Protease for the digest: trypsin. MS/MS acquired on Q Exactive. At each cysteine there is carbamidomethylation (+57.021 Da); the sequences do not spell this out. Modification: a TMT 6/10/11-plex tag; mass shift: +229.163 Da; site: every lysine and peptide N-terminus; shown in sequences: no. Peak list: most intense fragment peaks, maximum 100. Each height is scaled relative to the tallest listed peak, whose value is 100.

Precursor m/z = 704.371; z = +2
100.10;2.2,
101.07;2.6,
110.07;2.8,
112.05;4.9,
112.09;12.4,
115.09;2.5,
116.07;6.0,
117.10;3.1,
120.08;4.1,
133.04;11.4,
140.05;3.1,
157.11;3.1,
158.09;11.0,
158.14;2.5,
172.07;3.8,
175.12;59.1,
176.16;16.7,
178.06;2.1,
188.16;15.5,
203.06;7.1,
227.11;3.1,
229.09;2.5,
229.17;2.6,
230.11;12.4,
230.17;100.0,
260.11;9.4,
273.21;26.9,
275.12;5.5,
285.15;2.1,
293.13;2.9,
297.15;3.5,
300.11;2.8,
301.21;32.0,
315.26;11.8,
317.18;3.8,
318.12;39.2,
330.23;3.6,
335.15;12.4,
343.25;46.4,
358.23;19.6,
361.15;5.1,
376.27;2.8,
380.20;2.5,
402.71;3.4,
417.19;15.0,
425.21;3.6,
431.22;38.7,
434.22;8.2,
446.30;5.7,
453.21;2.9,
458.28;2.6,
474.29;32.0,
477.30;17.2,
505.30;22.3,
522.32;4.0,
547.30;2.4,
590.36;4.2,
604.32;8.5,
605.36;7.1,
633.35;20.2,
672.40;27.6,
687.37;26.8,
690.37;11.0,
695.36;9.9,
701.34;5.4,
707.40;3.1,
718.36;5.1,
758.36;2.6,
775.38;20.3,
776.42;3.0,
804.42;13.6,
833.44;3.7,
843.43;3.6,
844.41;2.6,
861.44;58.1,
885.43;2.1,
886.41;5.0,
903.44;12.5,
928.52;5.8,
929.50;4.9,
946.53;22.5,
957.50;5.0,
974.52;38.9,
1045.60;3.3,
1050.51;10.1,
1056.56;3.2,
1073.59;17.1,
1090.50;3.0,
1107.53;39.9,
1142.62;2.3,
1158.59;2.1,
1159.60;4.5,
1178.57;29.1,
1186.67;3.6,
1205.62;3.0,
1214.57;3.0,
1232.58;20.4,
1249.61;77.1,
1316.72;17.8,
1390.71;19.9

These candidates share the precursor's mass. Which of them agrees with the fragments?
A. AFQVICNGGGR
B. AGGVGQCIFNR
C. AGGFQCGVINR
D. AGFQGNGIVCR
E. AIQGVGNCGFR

Answer: D
b and y ions matched: 3 for A, 5 for B, 7 for C, 19 for D and 3 for E.

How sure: near certain
Interpreted peaks: whole tag 230.17; y1 175.12; b7 861.44; y10 1107.53; y2-NH3 318.12; b8 974.52; b1 301.21; a1 273.21; a8 946.53; b3 505.30; y7 775.38; b4 633.35; b2 358.23; a3 477.30; b9 1073.59; y3-NH3 417.19; b6 804.42; y8 903.44; imm. R-NH3 112.09; y2 335.15; imm. C(cam) 133.04; y1-NH3 158.09; b5 690.37; y9 1050.51; p-H2O²⁺ 695.36; internal VC 260.11; y5 604.32; y3 434.22; a4 605.36; y6-NH3 701.34; y6 718.36; y8-NH3 886.41; b8-NH3 957.50; imm. F 120.08; internal GN 172.07; a7 833.44; a2 330.23; b7-H2O 843.43; a9 1045.60; b9-NH3 1056.56; y1-H2O 157.11; a6 776.42; y10-NH3 1090.50; imm. Q 101.07; y7-NH3 758.36; b7-NH3 844.41; internal GNG 229.09; y4 547.30; internal NGI 285.15